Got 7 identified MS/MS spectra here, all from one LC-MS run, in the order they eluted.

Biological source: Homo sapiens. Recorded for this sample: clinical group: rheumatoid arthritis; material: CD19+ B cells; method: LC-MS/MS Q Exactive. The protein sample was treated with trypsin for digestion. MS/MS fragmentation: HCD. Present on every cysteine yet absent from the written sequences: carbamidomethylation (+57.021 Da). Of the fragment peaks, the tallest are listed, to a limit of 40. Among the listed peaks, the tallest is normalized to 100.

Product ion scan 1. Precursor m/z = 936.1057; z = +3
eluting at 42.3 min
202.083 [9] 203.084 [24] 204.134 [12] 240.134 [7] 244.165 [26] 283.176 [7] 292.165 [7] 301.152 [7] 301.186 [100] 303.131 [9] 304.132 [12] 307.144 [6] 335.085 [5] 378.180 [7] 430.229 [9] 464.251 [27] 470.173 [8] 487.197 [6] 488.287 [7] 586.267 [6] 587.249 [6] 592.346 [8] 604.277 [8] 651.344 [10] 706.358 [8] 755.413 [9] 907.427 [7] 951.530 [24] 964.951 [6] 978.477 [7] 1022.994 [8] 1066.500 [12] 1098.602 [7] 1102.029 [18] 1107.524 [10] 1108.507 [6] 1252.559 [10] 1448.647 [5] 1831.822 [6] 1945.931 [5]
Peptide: AMTSNVASVQCDNSDKFPVYKYPGK
Estimated probability: 99%
Alternative assignments: n/a
Marked peaks:
301.186 y3+
464.251 y4+
951.530 y8+
203.084 b2+
1102.029 y19++
204.134 y2+
304.132 b3+
1066.500 y18++
755.413 y6+
202.083 internal SN
303.131 internal TSN
592.346 y5+
604.277 b6+
1022.994 y17++
301.152 internal SNV
488.287 internal PVYK
292.165 internal YK
1098.602 y9+
283.176 y3-H2O+
587.249 b6-NH3+
586.267 b6-H2O+
964.951 y16-NH3++
487.197 b5-H2O+
1945.931 y16+

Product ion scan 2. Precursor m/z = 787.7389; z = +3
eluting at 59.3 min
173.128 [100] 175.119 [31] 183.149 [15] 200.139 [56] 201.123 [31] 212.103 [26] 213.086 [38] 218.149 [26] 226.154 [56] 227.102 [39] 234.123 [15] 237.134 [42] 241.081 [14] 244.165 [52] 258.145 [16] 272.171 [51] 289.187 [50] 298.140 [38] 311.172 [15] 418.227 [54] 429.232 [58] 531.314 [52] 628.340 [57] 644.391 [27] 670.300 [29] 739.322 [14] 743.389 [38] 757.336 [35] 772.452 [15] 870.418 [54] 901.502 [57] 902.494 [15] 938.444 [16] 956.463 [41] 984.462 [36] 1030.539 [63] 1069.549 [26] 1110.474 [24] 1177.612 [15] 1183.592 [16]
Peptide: AKPKEADESLNFEEQILEAAK at M+1
Estimated probability: 90%
Alternative assignments: n/a
Marked peaks:
1030.539 y9+
901.502 y8+
200.139 b2+
418.227 y4+
531.314 y5+
289.187 y3+
956.463 b9+
201.123 y2-NH3+
670.300 internal PKEADE
644.391 y6+
1069.549 b10+
218.149 y2+
938.444 b9-H2O+
1183.592 b11+
772.452 y7+
1177.612 y10+

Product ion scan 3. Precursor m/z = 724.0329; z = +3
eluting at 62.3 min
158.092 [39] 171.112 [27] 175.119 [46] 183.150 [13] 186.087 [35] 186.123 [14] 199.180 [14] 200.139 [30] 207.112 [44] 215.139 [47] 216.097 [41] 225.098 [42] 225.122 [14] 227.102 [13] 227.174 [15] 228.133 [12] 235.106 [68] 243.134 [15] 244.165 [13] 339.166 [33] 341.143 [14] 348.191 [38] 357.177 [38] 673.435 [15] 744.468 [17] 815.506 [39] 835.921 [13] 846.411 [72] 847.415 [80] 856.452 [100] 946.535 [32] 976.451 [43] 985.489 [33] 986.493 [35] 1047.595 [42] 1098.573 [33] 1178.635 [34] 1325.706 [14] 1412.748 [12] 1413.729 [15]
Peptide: NATNVEQSFMTMAAEIKKR at M+1
Estimated probability: 85%
Alternative assignments: n/a
Marked peaks:
175.119 y1+
1047.595 y9+
158.092 a2+
815.506 y7+
357.177 internal VEQ
186.087 b2+
1178.635 y10+
339.166 internal VEQ-H2O
744.468 y6+
673.435 y5+
1325.706 y11+
1412.748 y12+

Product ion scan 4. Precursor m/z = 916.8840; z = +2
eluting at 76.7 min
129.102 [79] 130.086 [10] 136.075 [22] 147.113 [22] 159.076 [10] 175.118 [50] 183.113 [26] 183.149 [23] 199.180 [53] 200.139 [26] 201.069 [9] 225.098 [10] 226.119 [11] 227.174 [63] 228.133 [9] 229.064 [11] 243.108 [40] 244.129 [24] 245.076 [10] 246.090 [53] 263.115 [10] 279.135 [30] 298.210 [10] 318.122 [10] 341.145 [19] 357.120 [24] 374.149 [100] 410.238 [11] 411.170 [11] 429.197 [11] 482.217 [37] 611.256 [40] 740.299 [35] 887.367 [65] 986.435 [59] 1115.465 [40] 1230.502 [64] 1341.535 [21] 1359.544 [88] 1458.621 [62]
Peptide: MNQVEDEVFEEFCR at M+1
Estimated probability: 90%
Alternative assignments: n/a
Marked peaks:
374.149 b3+
1359.544 y10+
887.367 y6+
1230.502 y9+
1458.621 y11+
986.435 y7+
246.090 b2+
175.118 y1+
611.256 y4+
1115.465 y8+
243.108 internal NQ
482.217 y3+
740.299 y5+
200.139 internal QV-CO
357.120 b3-NH3+
1341.535 y10-H2O+
229.064 b2-NH3+
245.076 internal ED
318.122 y2-NH3+
228.133 internal QV

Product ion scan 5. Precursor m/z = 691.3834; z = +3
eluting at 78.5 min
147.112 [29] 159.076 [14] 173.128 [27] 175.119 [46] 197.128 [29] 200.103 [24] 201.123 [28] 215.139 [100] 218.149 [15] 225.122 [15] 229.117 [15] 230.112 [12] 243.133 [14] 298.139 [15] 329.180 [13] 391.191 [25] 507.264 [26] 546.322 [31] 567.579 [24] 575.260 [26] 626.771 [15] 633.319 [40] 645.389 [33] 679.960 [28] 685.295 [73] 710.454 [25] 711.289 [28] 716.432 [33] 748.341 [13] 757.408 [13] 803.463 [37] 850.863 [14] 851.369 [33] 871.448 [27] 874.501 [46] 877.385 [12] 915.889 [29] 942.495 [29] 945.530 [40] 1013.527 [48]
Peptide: SKLEDIANAALAASAVTQVAK at M+1
Estimated probability: 90%
Alternative assignments: n/a
Marked peaks:
1013.527 b10+
874.501 y9+
945.530 y10+
803.463 y8+
716.432 y7+
645.389 y6+
546.322 y5+
942.495 b9+
147.112 y1+
201.123 y2-NH3+
871.448 b8+
507.264 b10++
218.149 y2+
757.408 b7+
329.180 internal VTQ
230.112 internal AAS

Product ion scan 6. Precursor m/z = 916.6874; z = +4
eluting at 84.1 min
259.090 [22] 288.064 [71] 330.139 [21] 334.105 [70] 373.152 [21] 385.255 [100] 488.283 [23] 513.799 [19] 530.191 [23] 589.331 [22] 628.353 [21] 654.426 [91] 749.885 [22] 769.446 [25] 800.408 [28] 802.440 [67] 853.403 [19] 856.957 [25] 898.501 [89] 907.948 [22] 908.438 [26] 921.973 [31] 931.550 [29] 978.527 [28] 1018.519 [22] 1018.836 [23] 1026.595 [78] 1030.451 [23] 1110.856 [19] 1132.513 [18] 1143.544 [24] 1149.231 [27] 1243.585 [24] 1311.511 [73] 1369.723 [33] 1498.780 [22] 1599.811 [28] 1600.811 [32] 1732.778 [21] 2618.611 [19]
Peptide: SMDFEEAERSEPTQALELTEDDIKEDGIVPLR at M+1
Estimated probability: 85%
Alternative assignments: n/a
Marked peaks:
385.255 y3+
654.426 y6+
898.501 y8+
1026.595 y9+
1311.511 b11+
334.105 b3+
1369.723 y12+
1600.811 y14+ isotope
1599.811 y14+
800.408 y14++
856.957 y15++
769.446 y7+
749.885 y13++
1498.780 y13+
259.090 internal EE
1018.519 y27+++
513.799 y9++

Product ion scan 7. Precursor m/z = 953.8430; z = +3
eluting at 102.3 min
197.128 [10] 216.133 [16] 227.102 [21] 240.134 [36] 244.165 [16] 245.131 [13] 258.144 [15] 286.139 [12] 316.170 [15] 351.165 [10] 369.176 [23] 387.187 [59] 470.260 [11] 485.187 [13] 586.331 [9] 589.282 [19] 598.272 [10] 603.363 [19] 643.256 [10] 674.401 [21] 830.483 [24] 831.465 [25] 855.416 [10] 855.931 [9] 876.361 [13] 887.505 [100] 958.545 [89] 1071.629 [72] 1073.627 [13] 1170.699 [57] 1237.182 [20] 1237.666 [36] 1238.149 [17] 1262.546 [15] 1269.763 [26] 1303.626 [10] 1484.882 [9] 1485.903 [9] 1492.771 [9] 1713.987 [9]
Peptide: EKEPEEELYDLSKVVLAGGVAPALFR
Estimated probability: 90%
Alternative assignments: n/a
Marked peaks:
887.505 y9+
958.545 y10+
1071.629 y11+
387.187 b3+
1170.699 y12+
240.134 b2-H2O+
1269.763 y13+
830.483 y8+
369.176 b3-H2O+
227.102 internal EP
674.401 y6+
1237.182 y23++
603.363 y5+
216.133 internal SK
258.144 b2+
1262.546 b10+
485.187 internal EPEE
598.272 internal PEEEL
586.331 y5-NH3+
1484.882 y15+